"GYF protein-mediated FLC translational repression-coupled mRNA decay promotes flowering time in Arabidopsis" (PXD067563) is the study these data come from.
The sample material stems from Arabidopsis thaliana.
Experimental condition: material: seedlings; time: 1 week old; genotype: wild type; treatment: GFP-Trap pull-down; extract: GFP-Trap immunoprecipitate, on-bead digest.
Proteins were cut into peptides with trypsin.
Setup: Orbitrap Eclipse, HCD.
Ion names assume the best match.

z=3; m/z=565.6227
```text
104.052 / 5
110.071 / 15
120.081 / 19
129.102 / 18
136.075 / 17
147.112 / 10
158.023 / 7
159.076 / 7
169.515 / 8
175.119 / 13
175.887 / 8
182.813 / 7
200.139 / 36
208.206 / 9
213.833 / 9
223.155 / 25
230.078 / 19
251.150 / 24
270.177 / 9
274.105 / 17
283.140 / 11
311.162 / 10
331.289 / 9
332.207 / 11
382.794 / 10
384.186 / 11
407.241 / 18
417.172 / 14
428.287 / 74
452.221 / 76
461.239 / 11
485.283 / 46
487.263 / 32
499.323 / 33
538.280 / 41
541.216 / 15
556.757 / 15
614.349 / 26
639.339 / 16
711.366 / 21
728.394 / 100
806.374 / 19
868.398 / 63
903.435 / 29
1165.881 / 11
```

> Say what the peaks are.
104.052	imm(M)
110.071	imm(H)
129.102	y1-H2O
147.112	y1
159.076	TG internal
223.155	a2
230.078	ND internal
251.150	b2
274.105	TGD internal
311.162	b6-H2O^2
332.207	b3-H2O
407.241	b4
428.287	y4
499.323	y5
538.280	b5
614.349	y6
711.366	y7-NH3
728.394	y7
868.398	b9

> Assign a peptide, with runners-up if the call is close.
1. HIVGMTGDGVNDAPALK (99%)

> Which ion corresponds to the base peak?
Ion y7 is the peak at m/z 728.394: the last 7 residues (NDAPALK), charge 1+.

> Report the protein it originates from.
ATPase 2, plasma membrane-type (AHA2, P19456), residues 581 to 597 (other genes whose proteins hold it: 9).

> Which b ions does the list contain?
b2, b4, b5 and b9.

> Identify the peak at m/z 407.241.
m/z 407.241 is due to b4, that is, the first 4 residues (HIVG), charge 1+.